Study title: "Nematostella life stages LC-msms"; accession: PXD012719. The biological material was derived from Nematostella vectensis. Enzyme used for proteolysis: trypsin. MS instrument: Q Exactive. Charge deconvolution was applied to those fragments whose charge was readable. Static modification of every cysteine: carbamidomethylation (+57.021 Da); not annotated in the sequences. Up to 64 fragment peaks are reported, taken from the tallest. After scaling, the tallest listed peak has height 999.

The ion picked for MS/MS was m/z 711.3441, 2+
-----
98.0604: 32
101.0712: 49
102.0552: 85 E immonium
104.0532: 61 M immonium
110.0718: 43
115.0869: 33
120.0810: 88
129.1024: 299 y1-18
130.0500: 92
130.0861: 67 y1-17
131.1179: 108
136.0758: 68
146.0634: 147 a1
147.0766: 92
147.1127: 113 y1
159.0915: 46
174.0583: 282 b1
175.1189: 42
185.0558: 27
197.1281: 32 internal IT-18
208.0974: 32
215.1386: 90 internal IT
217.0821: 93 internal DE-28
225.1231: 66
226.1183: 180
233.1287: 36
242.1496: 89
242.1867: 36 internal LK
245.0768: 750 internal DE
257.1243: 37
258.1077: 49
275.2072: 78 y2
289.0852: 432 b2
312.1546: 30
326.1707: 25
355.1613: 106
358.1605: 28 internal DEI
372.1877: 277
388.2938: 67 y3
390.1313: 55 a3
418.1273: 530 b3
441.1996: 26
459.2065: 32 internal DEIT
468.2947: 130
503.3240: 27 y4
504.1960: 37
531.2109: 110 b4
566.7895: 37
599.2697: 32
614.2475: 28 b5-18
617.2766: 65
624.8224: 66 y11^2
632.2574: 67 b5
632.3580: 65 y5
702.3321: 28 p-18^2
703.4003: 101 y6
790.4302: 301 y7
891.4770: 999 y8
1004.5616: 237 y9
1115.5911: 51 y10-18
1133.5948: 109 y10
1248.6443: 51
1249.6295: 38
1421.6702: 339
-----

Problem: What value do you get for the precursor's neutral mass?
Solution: It comes to 1420.674 Da, via (m/z − 1.00728) × 2.

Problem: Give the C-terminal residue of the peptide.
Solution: Lysine [K].

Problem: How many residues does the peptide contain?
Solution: Peptide length = 12 residues.

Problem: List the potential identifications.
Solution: {"[Acetyl]-MDEITSAEDLKK": "secure"}

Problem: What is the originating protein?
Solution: Mitochondrial fission 1 protein (NEMVEDRAFT_v1g214369, A7SM21), residues 1 to 12.